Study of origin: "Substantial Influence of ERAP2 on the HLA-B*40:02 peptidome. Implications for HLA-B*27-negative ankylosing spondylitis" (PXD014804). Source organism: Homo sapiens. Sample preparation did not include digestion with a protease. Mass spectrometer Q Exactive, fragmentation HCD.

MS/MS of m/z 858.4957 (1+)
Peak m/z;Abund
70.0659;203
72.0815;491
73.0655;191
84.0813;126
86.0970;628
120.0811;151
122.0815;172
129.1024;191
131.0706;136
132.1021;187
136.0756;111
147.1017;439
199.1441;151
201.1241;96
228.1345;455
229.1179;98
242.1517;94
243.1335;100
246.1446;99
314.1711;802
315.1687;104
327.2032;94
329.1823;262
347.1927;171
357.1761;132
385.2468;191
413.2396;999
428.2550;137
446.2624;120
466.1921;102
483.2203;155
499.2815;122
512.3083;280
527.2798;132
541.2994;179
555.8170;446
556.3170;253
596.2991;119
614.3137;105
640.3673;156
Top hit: VDVVVQSL (very strong)
Mods: none | Monoisotopic mass: 857.4858 Da | Share of listed intensity explained: 58% | Residues whose order the peaks leave open: V1-V3
Assigned peaks:
  72.0815 immonium V
  86.0970 immonium L/I
  132.1021 y1
  199.1441 internal-VV
  201.1241 y2-H2O
  228.1345 internal-VQ
  314.1711 b3
  315.1687 internal-VQS
  327.2032 internal-VVQ
  329.1823 y3-H2O
  347.1927 y3
  385.2468 a4
  413.2396 b4
  428.2550 y4-H2O
  446.2624 y4
  512.3083 b5
  640.3673 b6